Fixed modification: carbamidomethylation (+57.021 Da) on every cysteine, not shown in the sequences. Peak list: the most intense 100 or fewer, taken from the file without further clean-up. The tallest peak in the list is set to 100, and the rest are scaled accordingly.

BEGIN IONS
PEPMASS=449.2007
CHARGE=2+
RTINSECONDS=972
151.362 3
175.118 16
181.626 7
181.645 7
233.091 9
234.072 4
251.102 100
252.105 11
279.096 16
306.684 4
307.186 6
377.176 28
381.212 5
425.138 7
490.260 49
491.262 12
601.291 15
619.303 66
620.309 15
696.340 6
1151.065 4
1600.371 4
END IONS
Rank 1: DYEISDR
Match probability: 99%
Runners-up: none found
Modifications: none
Chemical formula: C37H56N10O16
Mass error: -0.8 ppm
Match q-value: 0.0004
Protein match: Glucosidase 2 subunit alpha (ROT2, P38138)
Measured neutral mass: 896.387 Da
Order not fixed by the main ion series: D1-Y2, S5-D6
Peak assignments: y1 = 175.12 | a2 = 251.10 | a2 M+1 = 252.11 | b2 = 279.10 | y3 = 377.18 | y4 = 490.26 | y4 M+1 = 491.26 | y5-18 = 601.29 | y5 = 619.30 | y5 M+1 = 620.31

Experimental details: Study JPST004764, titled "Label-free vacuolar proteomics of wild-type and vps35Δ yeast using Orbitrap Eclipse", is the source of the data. The specimen is from Saccharomyces cerevisiae. Recorded for this sample: strain: BY4741; material: isolated vacuoles; genotype: vps35 deletion; time: stationary phase. The protease here was trypsin. Mass spectrometer Orbitrap Eclipse, fragmentation HCD.